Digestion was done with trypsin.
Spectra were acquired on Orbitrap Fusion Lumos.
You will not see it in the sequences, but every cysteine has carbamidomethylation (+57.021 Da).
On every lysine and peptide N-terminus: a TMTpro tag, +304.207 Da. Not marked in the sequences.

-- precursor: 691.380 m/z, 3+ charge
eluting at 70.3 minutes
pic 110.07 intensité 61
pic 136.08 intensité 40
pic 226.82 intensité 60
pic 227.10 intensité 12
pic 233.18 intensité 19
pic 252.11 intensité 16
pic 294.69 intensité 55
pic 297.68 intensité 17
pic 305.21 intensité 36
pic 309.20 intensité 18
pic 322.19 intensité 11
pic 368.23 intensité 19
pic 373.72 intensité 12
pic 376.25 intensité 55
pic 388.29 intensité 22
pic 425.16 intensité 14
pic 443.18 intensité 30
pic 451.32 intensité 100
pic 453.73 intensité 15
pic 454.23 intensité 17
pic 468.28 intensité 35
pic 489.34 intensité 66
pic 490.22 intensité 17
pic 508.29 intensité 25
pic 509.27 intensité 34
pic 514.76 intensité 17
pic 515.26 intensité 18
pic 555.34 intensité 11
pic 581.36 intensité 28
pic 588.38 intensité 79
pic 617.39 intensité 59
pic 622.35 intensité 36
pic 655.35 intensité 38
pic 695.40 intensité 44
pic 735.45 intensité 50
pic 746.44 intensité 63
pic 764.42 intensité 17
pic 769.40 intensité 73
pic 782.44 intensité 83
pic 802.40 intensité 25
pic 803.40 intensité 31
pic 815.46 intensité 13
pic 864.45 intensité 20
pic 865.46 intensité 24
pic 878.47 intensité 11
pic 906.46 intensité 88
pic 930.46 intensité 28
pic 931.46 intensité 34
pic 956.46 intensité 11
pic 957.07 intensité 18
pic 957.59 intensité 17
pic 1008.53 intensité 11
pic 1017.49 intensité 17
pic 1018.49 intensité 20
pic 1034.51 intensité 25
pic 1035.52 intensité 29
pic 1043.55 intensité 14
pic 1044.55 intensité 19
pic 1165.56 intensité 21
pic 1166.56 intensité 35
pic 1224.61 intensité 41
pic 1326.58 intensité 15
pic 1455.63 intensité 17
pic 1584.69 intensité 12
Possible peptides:
- YLNSPETDIFHK (near certain, 99%)
Mods: only the fixed ones
Calculated mass: 2071.1235 Da
Backbone bonds with an ion: 9 of 11
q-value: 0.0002
Order not shown by the fragments: P5-E6, T7-D8
What each peak is:
Imm-H 110.07
Imm-Y 136.08
y2(2+) 294.69
whole tag 305.21
y3(2+) 368.23
int PETD 443.18
y1 451.32
b1 468.28
b2 581.36
y2 588.38
b3 695.40
y3 735.45
b4-18 764.42
b4 782.44
b11-18(2+) 802.40
b6 1008.53
b8 1224.61
Likely also present: ALQECMQHNFSVFR/3 at m/z 691.01, with y2 322.19, b2 489.34, y4 508.29, b3 617.39, y5 655.35, b4 746.44, y6 769.40, y7 906.46, y8 1034.51, b7 1165.56